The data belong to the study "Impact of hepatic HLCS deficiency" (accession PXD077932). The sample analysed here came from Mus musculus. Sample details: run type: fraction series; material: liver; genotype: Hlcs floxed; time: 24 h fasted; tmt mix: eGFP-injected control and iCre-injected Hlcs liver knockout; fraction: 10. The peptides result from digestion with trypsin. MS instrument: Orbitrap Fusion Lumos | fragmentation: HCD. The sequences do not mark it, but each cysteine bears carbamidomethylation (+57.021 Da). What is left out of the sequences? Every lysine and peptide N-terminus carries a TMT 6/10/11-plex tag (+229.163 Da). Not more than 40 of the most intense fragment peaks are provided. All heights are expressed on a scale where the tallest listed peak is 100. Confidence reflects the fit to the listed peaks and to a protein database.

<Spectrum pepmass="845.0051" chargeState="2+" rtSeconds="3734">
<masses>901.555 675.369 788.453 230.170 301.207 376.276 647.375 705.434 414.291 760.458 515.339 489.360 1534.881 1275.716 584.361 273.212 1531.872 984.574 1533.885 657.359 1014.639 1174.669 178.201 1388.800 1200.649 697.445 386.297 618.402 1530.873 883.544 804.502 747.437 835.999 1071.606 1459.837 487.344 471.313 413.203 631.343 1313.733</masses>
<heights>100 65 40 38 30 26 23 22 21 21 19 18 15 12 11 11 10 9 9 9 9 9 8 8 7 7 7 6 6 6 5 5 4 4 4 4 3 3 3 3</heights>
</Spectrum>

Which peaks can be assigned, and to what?
230.170 -> tag ion | 273.212 -> a1 | 301.207 -> b1 | 376.276 -> y1 | 386.297 -> a2 | 413.203 -> PVSE internal | 414.291 -> b2 | 487.344 -> a3 | 489.360 -> y2 | 515.339 -> b3 | 618.402 -> y3 | 647.375 -> a4 | 657.359 -> b4-H2O | 675.369 -> b4 | 705.434 -> y4 | 760.458 -> a5 | 788.453 -> b5 | 804.502 -> y5 | 835.999 -> prec-H2O++ | 883.544 -> y6-H2O | 901.555 -> y6 | 984.574 -> b7 | 1014.639 -> y7 | 1071.606 -> b8 | 1174.669 -> y8 | 1200.649 -> b9 | 1275.716 -> y9 | 1313.733 -> b10 | 1388.800 -> y10

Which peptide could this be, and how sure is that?
1. ALTCIPVSELK (99%)

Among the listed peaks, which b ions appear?
b1, b2, b3, b4, b5, b7, b8, b9 and b10.